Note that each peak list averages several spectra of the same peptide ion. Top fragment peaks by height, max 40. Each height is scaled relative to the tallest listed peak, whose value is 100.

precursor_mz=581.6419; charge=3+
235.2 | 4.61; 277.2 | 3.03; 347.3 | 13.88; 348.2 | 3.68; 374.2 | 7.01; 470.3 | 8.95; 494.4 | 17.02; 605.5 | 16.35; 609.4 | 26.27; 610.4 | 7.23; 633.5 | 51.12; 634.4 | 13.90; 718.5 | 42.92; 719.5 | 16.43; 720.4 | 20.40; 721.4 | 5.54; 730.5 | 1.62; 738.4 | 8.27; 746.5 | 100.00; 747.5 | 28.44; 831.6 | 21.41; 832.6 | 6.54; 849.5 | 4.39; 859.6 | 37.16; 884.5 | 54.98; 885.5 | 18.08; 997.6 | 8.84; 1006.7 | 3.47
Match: IREAYLIFQDFAEK (prob. 99%)
Modified residues: none; Calculated monoisotopic mass: 1741.9039 Da; Bonds covered: 8 of 13
Peak assignments: 347.3 (y3+), 470.3 (b4+), 494.4 (y4+), 605.5 (a5+), 609.4 (y5+), 610.4 (y5+ isotope), 633.5 (b5+), 634.4 (b5+ isotope), 718.5 (a6+), 720.4 (y6-NH3+), 721.4 (y6-NH3+ isotope), 746.5 (b6+), 747.5 (b6+ isotope), 831.6 (a7+), 859.6 (b7+), 884.5 (y7+), 885.5 (y7+ isotope), 997.6 (y8+), 1006.7 (b8+)

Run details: The specimen is from Zea mays. Frag. method: HCD. Fragments were measured at unit resolution, so match them within 0.5 m/z.